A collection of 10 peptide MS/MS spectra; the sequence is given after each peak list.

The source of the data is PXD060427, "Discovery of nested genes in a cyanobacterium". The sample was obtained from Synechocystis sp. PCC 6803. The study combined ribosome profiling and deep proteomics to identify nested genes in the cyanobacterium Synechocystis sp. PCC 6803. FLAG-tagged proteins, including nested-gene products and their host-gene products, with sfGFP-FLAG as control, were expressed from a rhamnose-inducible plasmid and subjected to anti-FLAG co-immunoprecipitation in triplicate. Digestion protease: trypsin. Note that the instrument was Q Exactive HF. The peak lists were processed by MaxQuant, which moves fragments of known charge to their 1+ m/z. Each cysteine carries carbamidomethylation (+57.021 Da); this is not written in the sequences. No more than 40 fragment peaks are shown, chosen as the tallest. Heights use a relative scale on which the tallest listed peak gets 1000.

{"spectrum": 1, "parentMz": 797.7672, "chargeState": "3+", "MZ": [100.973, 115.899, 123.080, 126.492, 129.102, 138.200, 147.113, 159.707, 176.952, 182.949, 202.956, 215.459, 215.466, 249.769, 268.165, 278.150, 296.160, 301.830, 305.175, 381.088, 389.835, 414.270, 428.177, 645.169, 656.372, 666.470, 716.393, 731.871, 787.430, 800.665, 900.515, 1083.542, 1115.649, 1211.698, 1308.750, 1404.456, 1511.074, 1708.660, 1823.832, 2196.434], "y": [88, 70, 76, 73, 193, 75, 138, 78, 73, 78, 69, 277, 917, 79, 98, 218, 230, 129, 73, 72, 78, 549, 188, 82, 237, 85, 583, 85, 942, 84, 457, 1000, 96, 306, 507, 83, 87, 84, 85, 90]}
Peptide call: KLAQSQPSDQPPTLIAGSGTPAVK - good
Fragment matches: y1-H2O = 129.102 | y1 = 147.113 | int PAV = 268.165 | int PPT-H2O = 278.150 | int PPT = 296.160 | y4 = 414.270 | int QPSD = 428.177 | b6 = 656.372 | y8 = 716.393 | y9 = 787.430 | y10 = 900.515 | b10 = 1083.542 | y13 = 1211.698 | y14 = 1308.750

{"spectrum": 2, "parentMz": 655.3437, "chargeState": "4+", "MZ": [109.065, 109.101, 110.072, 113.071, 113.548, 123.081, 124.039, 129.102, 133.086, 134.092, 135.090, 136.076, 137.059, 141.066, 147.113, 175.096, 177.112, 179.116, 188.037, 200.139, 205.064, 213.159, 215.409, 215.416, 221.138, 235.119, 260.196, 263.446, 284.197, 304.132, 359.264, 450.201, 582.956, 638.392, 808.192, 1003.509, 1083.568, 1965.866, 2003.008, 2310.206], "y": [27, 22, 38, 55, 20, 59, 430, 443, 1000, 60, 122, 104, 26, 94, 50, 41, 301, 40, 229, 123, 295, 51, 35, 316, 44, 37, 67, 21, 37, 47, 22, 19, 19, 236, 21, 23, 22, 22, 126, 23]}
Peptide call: GM(ox)VLAKPGSITPHTEFEGEVYVLK - good
Fragment matches: imm H = 110.072 | y1-H2O = 129.102 | imm Y = 136.076 | b2-CH4SO = 141.066 | y1 = 147.113 | b2 = 205.064 | y2 = 260.196 | b3 = 304.132 | y3 = 359.264 | y9 = 1083.568 | y18 = 2003.008

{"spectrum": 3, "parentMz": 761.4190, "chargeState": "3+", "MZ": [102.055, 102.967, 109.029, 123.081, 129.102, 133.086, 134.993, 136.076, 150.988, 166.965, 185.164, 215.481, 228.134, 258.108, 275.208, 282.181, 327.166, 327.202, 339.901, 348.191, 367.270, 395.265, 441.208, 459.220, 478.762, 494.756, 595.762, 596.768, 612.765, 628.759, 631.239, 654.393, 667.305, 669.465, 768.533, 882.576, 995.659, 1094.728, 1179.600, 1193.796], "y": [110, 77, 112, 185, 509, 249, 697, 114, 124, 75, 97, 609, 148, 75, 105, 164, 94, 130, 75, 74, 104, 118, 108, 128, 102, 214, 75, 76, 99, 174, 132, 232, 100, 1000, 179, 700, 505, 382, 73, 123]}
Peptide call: ESKNPEM(ox)QEVVINVPLAIKK - good
Fragment matches: a1 = 102.055 | y1-H2O = 129.102 | int IN = 228.134 | int QE = 258.108 | y2 = 275.208 | int PLA = 282.181 | b3-H2O = 327.166 | int VIN = 327.202 | int PLAI = 395.265 | b4-H2O = 441.208 | b4 = 459.220 | int PEM(ox)QE = 631.239 | b6-H2O = 667.305 | y6 = 669.465 | y7 = 768.533 | y8 = 882.576 | y9 = 995.659 | y10 = 1094.728 | y11 = 1193.796

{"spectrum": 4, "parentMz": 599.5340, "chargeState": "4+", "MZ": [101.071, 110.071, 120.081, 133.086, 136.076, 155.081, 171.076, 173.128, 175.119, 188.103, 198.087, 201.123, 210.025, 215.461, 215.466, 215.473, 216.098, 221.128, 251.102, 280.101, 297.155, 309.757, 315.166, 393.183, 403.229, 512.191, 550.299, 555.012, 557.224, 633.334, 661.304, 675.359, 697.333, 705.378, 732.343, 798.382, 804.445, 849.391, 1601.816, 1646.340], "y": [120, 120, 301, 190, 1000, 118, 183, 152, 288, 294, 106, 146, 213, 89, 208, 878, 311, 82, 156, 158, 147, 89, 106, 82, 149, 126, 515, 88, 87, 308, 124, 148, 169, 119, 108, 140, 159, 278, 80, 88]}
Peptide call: NTVTEVGHHAPGFYSTM(ox)FLDR - good
Fragment matches: imm H = 110.071 | imm F = 120.081 | imm Y = 136.076 | int PG = 155.081 | int TV-CO = 173.128 | y1 = 175.119 | a2 = 188.103 | b2-H2O = 198.087 | int TV = 201.123 | b2 = 216.098 | int YS = 251.102 | b3-H2O = 297.155 | b3 = 315.166 | y3 = 403.229 | y4 = 550.299 | y5-CH4SO = 633.334 | y5 = 697.333 | y6 = 798.382

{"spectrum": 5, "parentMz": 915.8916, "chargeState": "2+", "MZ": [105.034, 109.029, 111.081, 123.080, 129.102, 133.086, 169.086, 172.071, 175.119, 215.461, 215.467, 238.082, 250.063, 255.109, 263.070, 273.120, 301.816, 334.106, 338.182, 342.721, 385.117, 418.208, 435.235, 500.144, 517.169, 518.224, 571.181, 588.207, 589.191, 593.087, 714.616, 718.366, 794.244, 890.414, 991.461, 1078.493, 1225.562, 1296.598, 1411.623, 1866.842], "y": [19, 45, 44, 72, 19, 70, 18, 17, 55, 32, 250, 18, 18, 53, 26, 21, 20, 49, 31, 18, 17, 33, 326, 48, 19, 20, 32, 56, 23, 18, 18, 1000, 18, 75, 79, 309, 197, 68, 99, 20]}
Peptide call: NGTM(ox)DAFSTGDPWPYR - firm
Fragment matches: b2 = 172.071 | y1 = 175.119 | b3-H2O = 255.109 | int M(ox)D = 263.070 | b3 = 273.120 | int M(ox)DA = 334.106 | y2 = 338.182 | y3-NH3 = 418.208 | y3 = 435.235 | b5-H2O = 517.169 | b6-H2O = 588.207 | b6-NH3 = 589.191 | y5 = 718.366 | y7 = 890.414 | y8 = 991.461 | y9 = 1078.493 | y10 = 1225.562 | y11 = 1296.598 | y12 = 1411.623

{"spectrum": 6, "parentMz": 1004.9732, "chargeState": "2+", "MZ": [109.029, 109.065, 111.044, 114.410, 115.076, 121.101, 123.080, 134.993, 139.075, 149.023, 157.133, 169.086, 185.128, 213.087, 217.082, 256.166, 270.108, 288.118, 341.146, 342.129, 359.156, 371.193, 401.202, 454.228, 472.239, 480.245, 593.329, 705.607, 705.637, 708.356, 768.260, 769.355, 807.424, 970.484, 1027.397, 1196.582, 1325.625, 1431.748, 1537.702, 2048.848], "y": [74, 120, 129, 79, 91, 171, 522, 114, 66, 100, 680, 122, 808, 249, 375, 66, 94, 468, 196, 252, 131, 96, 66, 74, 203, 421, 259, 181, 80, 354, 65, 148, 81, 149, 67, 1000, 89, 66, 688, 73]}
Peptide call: AIADTPDEPEYVDIGFEK - firm
Fragment matches: a2 = 157.133 | b2 = 185.128 | int PD = 213.087 | int DT = 217.082 | b3 = 256.166 | int ADT-H2O = 270.108 | int ADT = 288.118 | int PDE = 342.129 | b4 = 371.193 | int IADT = 401.202 | b5-H2O = 454.228 | b5 = 472.239 | y4 = 480.245 | y5 = 593.329 | y6 = 708.356 | y13(2+) = 769.355 | y7 = 807.424 | y8 = 970.484 | y10 = 1196.582 | y11 = 1325.625 | y13 = 1537.702

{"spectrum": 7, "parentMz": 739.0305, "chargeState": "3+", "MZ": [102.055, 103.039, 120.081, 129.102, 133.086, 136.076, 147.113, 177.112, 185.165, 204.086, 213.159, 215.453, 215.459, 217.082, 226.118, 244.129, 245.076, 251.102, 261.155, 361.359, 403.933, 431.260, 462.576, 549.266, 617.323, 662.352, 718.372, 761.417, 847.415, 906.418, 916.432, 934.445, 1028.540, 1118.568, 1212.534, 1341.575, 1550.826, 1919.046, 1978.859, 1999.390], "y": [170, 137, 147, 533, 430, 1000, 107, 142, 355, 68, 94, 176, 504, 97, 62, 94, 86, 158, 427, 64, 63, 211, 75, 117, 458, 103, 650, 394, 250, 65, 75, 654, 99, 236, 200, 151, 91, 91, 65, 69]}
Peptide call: VLKSEGFIEDYSETGEGINK - firm
Fragment matches: imm E = 102.055 | imm F = 120.081 | y1-H2O = 129.102 | imm Y = 136.076 | y1 = 147.113 | a2 = 185.165 | b2 = 213.159 | int SE = 217.082 | y2-NH3 = 244.129 | int ED = 245.076 | int YS = 251.102 | y2 = 261.155 | y4 = 431.260 | y6 = 617.323 | y7 = 718.372 | b7 = 761.417 | y8 = 847.415 | y9-H2O = 916.432 | y9 = 934.445 | b10 = 1118.568 | y11 = 1212.534 | y12 = 1341.575

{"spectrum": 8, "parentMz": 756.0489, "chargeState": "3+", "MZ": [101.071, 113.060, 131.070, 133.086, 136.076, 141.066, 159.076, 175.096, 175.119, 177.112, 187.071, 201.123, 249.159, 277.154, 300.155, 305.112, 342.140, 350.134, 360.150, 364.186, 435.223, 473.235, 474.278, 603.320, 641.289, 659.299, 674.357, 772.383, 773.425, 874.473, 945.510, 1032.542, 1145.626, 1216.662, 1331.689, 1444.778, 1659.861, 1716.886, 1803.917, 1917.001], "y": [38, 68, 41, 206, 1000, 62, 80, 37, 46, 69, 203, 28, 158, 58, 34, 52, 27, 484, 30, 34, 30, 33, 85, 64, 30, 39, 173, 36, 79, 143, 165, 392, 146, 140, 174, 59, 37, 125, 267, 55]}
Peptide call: GEYLSGSQLDALSATVAEGNKR - firm
Fragment matches: imm Q = 101.071 | imm Y = 136.076 | a2 = 159.076 | y1 = 175.119 | b2 = 187.071 | int LS = 201.123 | int YL-CO = 249.159 | int YL = 277.154 | int LDA = 300.155 | b3 = 350.134 | int SGSQ = 360.150 | int YLS = 364.186 | y4 = 474.278 | y5 = 603.320 | y6 = 674.357 | y7 = 773.425 | y8 = 874.473 | y9 = 945.510 | y10 = 1032.542 | y11 = 1145.626 | y12 = 1216.662 | y13 = 1331.689 | y14 = 1444.778 | y16 = 1659.861 | y17 = 1716.886 | y18 = 1803.917 | y19 = 1917.001

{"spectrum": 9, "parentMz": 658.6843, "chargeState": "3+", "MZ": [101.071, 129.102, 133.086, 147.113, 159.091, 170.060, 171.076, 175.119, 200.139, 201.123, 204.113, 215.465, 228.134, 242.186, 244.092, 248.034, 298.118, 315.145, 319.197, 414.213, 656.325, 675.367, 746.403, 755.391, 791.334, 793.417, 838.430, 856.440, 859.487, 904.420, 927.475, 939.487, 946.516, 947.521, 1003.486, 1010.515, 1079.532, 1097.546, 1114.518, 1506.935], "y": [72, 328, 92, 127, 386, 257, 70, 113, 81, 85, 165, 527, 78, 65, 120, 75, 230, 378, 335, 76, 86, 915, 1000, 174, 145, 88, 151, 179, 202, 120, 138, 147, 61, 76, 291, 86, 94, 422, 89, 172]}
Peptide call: KLSPDDVTATSLAGDAITAK - firm
Fragment matches: y1-H2O = 129.102 | y1 = 147.113 | y2-H2O = 200.139 | y2-NH3 = 201.123 | b2 = 242.186 | int AGD = 244.092 | y3 = 319.197 | b6 = 656.325 | y7 = 675.367 | y8 = 746.403 | b7 = 755.391 | b8-H2O = 838.430 | b8 = 856.440 | y9 = 859.487 | b9 = 927.475 | y10 = 946.516 | b10-H2O = 1010.515 | b11-H2O = 1097.546

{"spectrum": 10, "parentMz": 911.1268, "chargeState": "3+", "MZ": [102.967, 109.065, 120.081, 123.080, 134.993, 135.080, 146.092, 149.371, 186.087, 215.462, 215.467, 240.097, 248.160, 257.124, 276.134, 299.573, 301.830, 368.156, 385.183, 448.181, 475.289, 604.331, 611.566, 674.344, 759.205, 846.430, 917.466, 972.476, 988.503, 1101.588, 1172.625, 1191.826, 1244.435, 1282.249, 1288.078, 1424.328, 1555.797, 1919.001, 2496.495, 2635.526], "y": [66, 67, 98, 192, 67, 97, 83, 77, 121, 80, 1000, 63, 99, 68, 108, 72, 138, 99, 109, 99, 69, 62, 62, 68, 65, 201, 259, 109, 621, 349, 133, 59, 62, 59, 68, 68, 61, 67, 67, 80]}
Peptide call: FQGDIQTSLGQQQQAIAANQENLTK - good
Fragment matches: imm F = 120.081 | int QG = 186.087 | y2 = 248.160 | int QQ = 257.124 | b2 = 276.134 | int QQQ = 385.183 | b4 = 448.181 | y4 = 475.289 | y5 = 604.331 | y7 = 846.430 | y8 = 917.466 | b9-H2O = 972.476 | y9 = 988.503 | y10 = 1101.588 | y11 = 1172.625